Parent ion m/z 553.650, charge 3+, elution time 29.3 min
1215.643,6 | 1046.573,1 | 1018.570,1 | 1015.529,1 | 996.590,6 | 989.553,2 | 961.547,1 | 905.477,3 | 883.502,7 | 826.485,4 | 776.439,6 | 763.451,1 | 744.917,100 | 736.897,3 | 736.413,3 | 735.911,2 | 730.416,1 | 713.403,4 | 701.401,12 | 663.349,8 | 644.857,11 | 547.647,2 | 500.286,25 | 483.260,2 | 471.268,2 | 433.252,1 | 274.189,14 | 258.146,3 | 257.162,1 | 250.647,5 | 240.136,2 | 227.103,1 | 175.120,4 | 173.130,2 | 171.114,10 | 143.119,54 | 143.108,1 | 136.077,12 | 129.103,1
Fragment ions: 136.077 = immonium Y | 143.119 = a2 | 171.114 = b2 | 175.120 = y1 | 227.103 = PE internal | 240.136 = b3-H2O | 250.647 = y4^2+ | 257.162 = y2-NH3 | 258.146 = b3 | 274.189 = y2 | 433.252 = b8-H2O^2+ | 471.268 = SLNR internal | 483.260 = y4-NH3 | 500.286 = y4 | 547.647 = p-H2O^3+ | 644.857 = y10^2+ | 663.349 = y5 | 701.401 = y11^2+ | 735.911 = y12-H2O^2+ | 736.413 = y12-H2O^2+ isotope | 744.917 = y12^2+ | 776.439 = y6 | 883.502 = b8 | 905.477 = y7 | 996.590 = b9 | 1018.570 = y8
Match: GISLNRLELYPEVR
ID confidence: 99%
Modifications: none; Calculated mass: 1657.9152 Da; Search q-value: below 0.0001; Protein match: Haloacid dehalogenase (C3Y92_09355, A0A4P6HQC1); Measured neutral mass: 1657.928 Da; Order not shown by the fragments: G1-I2, N5-R6, P11-E12

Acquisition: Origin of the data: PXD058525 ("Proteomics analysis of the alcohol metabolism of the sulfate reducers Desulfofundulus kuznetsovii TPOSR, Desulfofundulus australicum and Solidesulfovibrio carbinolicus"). Sample details: material: cells; genotype: wild type; treatment: electron donor: ethanol; dose: 20 mM; medium: sulfate basal medium with cobalt and vitamin B12; time: mid-exponential phase. Digestion was done with trypsin. Precursors were fragmented using HCD; instrument: Orbitrap Exploris 480.